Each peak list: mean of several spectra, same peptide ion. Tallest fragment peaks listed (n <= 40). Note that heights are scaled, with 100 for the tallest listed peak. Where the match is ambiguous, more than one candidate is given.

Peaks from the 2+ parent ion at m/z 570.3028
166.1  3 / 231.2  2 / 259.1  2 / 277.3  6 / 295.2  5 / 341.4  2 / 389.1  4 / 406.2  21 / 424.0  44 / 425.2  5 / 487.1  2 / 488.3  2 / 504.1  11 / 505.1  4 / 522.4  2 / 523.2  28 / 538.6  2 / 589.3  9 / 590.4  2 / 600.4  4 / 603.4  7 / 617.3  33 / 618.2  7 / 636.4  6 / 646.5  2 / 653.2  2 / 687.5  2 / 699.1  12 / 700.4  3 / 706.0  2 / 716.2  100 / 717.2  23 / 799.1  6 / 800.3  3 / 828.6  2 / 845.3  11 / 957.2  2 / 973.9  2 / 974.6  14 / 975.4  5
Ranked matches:
#1 LINYLVEEF: 0.99
Modified residues: none
Chemical formula: C55H82N10O16
Calculated monoisotopic mass: 1138.5910 Da
Share of listed intensity explained: 79%
Backbone bonds with an ion: 6 of 8
Protein match: Chaperone protein DnaK (dnaK, P0A6Y8)
Species: Escherichia coli
Stretches of unproven order: L1-N3
Ions assigned: y1 166.1, y2 295.2, b3 341.4, y3-H2O 406.2, y3 424.0, b4 504.1, y4 523.2, a5 589.3, b5-NH3 600.4, b5 617.3, y5 636.4, b6 716.2, b6 M+1 717.2, b7 845.3, b8 974.6, b8 M+1 975.4

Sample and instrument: The analysed material came from Escherichia coli. Ions fragmented via CID. Fragments were measured at unit resolution, so match them within 0.5 m/z.